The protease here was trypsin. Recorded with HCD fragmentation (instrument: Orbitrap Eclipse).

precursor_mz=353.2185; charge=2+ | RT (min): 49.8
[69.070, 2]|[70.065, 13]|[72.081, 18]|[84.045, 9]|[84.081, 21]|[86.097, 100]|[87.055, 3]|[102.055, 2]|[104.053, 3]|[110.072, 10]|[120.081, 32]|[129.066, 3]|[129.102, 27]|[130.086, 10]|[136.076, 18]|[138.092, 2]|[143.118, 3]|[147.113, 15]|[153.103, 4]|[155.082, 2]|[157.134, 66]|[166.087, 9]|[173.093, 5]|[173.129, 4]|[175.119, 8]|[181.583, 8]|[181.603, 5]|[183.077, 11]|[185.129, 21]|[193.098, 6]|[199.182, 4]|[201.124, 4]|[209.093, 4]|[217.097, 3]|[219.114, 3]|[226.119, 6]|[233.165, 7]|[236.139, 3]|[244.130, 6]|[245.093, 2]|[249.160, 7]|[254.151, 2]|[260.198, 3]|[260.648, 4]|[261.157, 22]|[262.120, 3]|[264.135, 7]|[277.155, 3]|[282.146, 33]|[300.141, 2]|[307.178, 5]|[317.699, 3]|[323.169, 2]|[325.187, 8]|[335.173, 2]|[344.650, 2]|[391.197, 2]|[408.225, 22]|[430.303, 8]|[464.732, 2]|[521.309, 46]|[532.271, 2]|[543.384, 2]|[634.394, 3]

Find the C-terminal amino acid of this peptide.
K, that is, lysine.

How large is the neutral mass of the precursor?
The m/z less the proton mass (1.00728), all multiplied by 2, is 704.422 Da.

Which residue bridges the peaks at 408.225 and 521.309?
Observed difference: 113.084. Matching residue: leucine or isoleucine (L/I). Residue mass: 113.084.

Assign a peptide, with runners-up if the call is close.
1. AILGGFK (confidence 90%)

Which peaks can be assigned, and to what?
147.113 is y1; 408.225 is y4; 521.309 is y5; 261.157 is y5 2+; 634.394 is y6; 317.699 is y6 2+; 185.129 is b2; 129.102 is y1-H2O; 130.086 is y1-NH3; 277.155 is y2-NH3; 391.197 is y4-NH3; 157.134 is a2; 262.120 is internal GGF; 84.081 is Imm-K-NH3; 86.097 is Imm-L/I; 120.081 is Imm-F

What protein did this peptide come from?
Alcohol dehydrogenase 1A (ADH1A, P07327), residues 318 to 324.

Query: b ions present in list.
b2.